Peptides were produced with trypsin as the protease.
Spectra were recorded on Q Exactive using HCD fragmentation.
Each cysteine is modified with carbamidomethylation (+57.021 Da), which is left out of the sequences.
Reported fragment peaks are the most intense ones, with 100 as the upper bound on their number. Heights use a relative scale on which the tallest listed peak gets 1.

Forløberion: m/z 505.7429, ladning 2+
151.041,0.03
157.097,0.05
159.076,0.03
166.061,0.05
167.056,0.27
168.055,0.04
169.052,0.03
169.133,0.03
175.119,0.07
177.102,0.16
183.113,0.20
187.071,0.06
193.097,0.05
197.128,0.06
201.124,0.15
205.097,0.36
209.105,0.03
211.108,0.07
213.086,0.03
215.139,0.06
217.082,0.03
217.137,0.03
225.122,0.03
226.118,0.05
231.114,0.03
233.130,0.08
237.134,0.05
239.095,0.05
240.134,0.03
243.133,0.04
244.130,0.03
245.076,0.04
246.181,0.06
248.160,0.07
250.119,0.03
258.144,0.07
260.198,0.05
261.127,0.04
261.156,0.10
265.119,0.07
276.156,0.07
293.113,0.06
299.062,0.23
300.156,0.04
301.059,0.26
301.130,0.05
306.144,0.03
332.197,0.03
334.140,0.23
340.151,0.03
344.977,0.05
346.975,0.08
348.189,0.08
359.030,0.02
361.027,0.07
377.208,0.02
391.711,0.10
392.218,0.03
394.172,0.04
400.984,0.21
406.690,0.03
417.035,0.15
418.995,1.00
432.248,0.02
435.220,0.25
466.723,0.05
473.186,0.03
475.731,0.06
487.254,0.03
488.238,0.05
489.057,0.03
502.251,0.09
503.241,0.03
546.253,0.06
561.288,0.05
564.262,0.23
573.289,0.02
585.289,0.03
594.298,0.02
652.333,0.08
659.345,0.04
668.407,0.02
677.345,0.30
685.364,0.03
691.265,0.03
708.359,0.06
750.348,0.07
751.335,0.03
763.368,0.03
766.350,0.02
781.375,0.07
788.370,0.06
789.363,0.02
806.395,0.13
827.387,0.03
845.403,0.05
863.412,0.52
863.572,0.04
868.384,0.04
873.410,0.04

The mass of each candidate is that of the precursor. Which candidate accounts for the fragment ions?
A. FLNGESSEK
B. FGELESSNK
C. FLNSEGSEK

Best fit: B

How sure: 0.99
Peak annotations: y(2) (261.156), y(3) (348.189), y(4) (435.220), y(5) (564.262), y(6) (677.345), y(7) (806.395), y(8) (863.412), b(2) (205.097), b(3) (334.140), y(2)-NH3 (244.130), y(5)-H2O (546.253), y(7)-NH3 (789.363), y(8)-H2O (845.403), a(2) (177.102), a(3) (306.144), internal GEL (300.156)